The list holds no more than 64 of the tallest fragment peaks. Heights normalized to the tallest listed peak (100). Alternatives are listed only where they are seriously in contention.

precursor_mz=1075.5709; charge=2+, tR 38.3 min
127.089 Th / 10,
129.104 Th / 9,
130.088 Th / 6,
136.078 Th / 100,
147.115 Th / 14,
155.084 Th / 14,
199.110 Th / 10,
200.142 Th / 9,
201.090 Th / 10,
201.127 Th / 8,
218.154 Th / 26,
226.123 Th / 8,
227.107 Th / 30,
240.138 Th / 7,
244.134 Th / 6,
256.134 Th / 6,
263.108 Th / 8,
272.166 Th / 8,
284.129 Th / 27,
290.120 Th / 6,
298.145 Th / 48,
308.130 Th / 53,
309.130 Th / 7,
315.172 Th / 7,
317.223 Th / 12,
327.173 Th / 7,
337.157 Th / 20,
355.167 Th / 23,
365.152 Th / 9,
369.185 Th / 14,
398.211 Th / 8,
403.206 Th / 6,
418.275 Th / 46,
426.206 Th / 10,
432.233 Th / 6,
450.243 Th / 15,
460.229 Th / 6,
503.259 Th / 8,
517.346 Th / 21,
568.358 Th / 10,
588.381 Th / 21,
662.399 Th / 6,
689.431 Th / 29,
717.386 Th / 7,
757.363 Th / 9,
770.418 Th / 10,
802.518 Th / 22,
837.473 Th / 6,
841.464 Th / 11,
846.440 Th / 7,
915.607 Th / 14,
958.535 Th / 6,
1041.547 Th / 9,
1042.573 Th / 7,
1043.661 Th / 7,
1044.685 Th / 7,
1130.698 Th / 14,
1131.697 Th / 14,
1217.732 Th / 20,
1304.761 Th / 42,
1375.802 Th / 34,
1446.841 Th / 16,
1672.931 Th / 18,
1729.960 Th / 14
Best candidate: SGYLGPEAASSSQLLTAVTVAK
Confidence: 99%
Modified residues: none; Molecular formula: C94H156N24O33; Error: +0.3 ppm; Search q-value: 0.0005
Annotated peaks: 147.115: y1; 218.154: y2; 317.223: y3; 418.275: y4; 517.346: y5; 588.381: y6; 689.431: y7; 802.518: y8; 915.607: y9; 1043.661: y10; 1130.698: y11; 1217.732: y12; 1304.761: y13; 1375.802: y14; 1446.841: y15; 1672.931: y17; 1729.960: y18; 308.130: b3; 129.104: y1-H2O; 130.088: y1-NH3; 200.142: y2-H2O; 201.127: y2-NH3; 290.120: b3-H2O; 403.206: b4-H2O; 460.229: b5-H2O; 757.363: b8-H2O; 127.089: internal-GP-CO; 155.084: internal-GP; 199.110: internal-PE-CO; 201.090: internal-EA; 227.107: internal-PE; 272.166: internal-TAV; 284.129: internal-GPE; 298.145: internal-PEA; 355.167: internal-GPEA; 369.185: internal-PEAA; 136.078: immonium Y; 1131.697: y11 13C

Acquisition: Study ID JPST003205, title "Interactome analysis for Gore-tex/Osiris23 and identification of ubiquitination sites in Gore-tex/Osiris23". Species sampled: Drosophila melanogaster. The sample: strain: Schneider 2 (S2) cells; material: cultured cells; medium: Sf-900II serum-free medium. The protein sample was treated with trypsin for digestion.